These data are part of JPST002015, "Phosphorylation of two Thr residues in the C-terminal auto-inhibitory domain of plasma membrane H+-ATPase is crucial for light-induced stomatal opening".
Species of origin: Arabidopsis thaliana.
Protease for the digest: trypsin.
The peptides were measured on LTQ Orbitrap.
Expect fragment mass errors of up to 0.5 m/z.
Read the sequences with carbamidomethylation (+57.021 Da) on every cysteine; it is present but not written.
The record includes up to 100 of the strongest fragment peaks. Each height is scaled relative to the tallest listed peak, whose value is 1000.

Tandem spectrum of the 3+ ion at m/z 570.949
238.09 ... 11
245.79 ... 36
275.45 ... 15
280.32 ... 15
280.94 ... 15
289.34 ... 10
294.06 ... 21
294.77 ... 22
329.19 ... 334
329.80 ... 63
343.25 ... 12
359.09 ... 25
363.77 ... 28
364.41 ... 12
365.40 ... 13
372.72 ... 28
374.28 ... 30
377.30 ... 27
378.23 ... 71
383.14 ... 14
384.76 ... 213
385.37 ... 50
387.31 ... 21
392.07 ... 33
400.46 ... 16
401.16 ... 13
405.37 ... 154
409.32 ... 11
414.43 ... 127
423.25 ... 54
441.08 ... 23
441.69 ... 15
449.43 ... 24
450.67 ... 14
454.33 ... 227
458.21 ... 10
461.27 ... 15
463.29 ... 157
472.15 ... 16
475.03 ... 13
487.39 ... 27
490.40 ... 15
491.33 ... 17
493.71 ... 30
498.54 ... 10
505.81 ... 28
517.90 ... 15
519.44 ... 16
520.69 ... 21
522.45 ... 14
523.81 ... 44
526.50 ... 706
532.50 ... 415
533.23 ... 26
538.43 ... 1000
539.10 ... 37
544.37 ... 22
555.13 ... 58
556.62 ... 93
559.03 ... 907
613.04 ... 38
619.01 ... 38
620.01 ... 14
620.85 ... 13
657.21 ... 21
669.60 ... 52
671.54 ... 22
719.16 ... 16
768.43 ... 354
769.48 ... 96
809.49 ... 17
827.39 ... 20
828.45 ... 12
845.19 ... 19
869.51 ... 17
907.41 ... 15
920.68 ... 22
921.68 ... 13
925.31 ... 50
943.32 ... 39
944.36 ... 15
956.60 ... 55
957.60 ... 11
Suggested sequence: HRT(ph)LS(ph)STPLALVGAK
Assignment confidence: 0.98
Modifications: phosphorylation on T3 and phosphorylation on S5
Monoisotopic mass: 1709.8267 Da
Cleavages seen: 7 of 14
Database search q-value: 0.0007
Measured neutral mass: 1709.825 Da
Labelled peaks: 538.43 (prec-H3PO4+++) | 768.43 (y8) | 329.19 (b5-H3PO4++) | 384.76 (y8++) | 463.29 (b7-H2O++) | 769.48 (y8 isotope) | 956.60 (y10) | 423.25 (b7-H3PO4++) | 943.32 (b7) | 619.01 (y12++) | 245.79 (b4-H3PO4++) | 374.28 (y4) | 372.72 (b6-H3PO4++) | 377.30 (b3-H3PO4) | 487.39 (y5) | 671.54 (y7) | 294.06 (b2) | 520.69 (b8++) | 657.21 (b5-H3PO4) | 944.36 (b7 isotope) | 957.60 (y10 isotope)